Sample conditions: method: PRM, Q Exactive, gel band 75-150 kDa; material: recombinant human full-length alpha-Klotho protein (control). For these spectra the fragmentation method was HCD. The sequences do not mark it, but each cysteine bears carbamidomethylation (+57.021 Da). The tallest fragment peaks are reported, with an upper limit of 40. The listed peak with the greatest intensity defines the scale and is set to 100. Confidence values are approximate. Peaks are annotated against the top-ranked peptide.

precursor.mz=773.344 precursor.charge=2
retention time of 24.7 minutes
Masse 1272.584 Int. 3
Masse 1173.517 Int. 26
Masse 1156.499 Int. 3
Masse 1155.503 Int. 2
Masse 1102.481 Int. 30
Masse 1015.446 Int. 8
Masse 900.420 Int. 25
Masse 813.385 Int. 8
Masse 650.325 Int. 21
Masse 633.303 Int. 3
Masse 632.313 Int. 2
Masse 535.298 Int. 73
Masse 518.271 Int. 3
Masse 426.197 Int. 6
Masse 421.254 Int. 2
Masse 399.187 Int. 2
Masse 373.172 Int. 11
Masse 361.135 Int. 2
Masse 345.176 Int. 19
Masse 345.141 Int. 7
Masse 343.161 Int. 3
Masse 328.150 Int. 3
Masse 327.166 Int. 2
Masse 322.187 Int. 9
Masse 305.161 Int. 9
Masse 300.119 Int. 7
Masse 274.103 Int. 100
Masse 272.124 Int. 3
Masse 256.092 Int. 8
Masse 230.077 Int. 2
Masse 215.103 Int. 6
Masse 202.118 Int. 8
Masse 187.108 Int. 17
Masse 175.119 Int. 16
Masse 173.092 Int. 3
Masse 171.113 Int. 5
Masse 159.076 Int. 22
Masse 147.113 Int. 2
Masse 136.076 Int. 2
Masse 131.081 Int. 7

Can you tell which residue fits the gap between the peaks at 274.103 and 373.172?
The gap amounts to 99.069; the matching residue is valine (V) at residue mass 99.068.

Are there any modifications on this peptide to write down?
Yes, it bears deamidation on N10.

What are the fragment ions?
274.103 b3; 535.298 y4; 1102.481 y9; 1173.517 y10; 900.420 y7; 159.076 b2; 650.325 y5; 345.176 a4; 187.108 internal DV-CO; 175.119 y1; 373.172 b4; 322.187 y2; 305.161 y2-NH3; 256.092 b3-H2O; 813.385 y6; 1015.446 y8; 131.081 a2; 215.103 internal DV; 426.197 b5-H2O; 171.113 internal VA; 518.271 y4-NH3; 343.161 internal GDVA; 272.124 internal GDV; 633.303 y5-NH3; 1156.499 y10-NH3; 1272.584 y11; 421.254 y3; 1155.503 y10-H2O; 136.076 imm(Y); 230.077 internal N(+0.98)N; 361.135 internal ASDS

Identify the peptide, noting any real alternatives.
TGDVASDSYN(+0.98)NVFR (98%)